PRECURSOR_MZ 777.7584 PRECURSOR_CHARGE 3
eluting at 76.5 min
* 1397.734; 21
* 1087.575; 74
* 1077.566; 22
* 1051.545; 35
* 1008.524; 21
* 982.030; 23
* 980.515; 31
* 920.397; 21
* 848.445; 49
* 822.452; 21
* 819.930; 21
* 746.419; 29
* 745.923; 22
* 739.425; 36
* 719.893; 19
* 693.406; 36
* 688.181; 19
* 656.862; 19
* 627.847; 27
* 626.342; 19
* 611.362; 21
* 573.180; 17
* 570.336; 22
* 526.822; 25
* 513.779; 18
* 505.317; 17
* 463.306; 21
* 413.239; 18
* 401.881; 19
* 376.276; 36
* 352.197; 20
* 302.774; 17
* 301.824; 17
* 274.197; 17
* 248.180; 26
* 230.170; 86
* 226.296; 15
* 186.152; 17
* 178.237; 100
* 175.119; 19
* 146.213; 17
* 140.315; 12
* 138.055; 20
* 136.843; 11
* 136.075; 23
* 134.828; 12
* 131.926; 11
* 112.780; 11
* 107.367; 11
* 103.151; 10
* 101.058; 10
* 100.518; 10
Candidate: [TMT6plex]-AADRLPNLSSPSAEGPLGPPR
Estimated confidence: 90%
Other candidates: -
Modifications: a TMT 6/10/11-plex tag on the N-terminus
Formula: C98[13C]4H168N29[15N]O32
Error: -0.5 ppm
Explained intensity: 36%
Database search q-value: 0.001
Source protein: Target of myb1 membrane trafficking protein (TOM1, A0ABI7Z3R3)
What each peak is:
| m/z | ion |
|---|---|
| 175.119 | y1 |
| 693.406 | y7 |
| 822.452 | y8 |
| 980.515 | y10 |
| 1077.566 | y11 |
| 627.847 | b10(2+) |
| 719.893 | b12(2+) |
| 819.930 | b14(2+) |
| 848.445 | b15(2+) |
| 982.030 | b18(2+) |
| 352.197 | y3-17 |
| 626.342 | b4-17 |
| 739.425 | b5-17 |
| 746.419 | b13-18(2+) |
| 230.170 | cleaved tag |

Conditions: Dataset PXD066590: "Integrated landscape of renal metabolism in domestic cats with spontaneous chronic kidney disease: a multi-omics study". This one is from Felis catus. Conditions of this sample: material: kidney medulla. Proteolytic enzyme: trypsin. The instrument in this experiment was Orbitrap Fusion Lumos.